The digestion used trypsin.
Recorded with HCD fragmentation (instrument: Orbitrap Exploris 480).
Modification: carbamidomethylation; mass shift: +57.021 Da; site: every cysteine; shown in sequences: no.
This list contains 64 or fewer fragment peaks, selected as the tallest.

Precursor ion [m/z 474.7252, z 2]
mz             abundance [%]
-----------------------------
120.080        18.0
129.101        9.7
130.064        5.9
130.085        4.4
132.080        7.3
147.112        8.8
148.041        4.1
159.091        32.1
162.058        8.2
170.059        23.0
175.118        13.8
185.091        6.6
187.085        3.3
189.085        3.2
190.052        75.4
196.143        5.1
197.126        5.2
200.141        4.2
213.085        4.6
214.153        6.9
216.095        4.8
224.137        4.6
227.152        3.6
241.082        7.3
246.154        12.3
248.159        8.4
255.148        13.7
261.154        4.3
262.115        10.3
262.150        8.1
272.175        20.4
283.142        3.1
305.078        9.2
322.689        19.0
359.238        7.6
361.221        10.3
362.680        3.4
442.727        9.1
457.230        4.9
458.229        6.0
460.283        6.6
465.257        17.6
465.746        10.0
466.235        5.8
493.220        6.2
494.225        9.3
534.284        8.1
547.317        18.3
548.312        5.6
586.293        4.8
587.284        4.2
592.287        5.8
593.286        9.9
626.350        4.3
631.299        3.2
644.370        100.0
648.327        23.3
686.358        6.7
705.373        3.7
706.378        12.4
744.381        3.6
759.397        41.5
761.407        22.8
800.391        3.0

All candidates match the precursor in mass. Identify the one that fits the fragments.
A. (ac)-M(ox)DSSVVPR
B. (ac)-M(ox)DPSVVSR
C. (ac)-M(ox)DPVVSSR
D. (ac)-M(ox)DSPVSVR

(B)
Matched ions (b and y): 7 for A, 10 for B, 8 for C and 8 for D.

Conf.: 99%
Ions assigned:
y1: 175.118
y2: 262.150
y3: 361.221
y4: 460.283
y5: 547.317
y6: 644.370
y6²⁺: 322.689
y7: 759.397
b1: 190.052
b2: 305.078
b2-CH4SO: 241.082
a1: 162.058
precursor-CH4SO²⁺: 442.727
int(PS): 185.091
int(DP): 213.085